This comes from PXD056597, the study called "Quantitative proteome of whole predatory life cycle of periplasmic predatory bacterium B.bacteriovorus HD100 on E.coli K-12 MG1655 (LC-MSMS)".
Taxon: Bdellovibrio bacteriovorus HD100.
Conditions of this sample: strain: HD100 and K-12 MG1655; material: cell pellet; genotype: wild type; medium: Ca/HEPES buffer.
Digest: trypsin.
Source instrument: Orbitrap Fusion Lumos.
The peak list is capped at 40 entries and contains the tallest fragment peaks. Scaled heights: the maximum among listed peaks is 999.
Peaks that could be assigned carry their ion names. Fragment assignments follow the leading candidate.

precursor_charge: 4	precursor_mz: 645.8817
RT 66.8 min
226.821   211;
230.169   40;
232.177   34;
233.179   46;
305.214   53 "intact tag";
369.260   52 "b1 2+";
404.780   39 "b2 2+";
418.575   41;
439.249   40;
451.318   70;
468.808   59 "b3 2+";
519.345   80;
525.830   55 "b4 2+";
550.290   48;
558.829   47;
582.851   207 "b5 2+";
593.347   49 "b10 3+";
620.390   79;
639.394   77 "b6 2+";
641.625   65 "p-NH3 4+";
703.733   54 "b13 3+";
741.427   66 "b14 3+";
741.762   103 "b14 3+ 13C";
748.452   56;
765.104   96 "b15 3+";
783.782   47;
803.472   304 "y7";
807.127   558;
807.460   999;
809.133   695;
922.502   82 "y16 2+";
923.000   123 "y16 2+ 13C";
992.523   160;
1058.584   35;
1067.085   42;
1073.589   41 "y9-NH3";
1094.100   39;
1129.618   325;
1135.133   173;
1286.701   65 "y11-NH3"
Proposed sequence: (tmtpro)-K(tmtpro)AQNNIVNMRPYALALR
Assignment confidence: high
Molecular formula: C102[13C]14H196N30[15N]4O29S
Calculated mass: 2579.4979 Da
Error: -0.1 ppm
Bonds covered: 10 of 16
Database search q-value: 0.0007
Species: Bdellovibrio bacteriovorus
Neutral mass: 2579.498 Da
Residues whose order the peaks leave open: V7-R10, P11-A13, L16-R17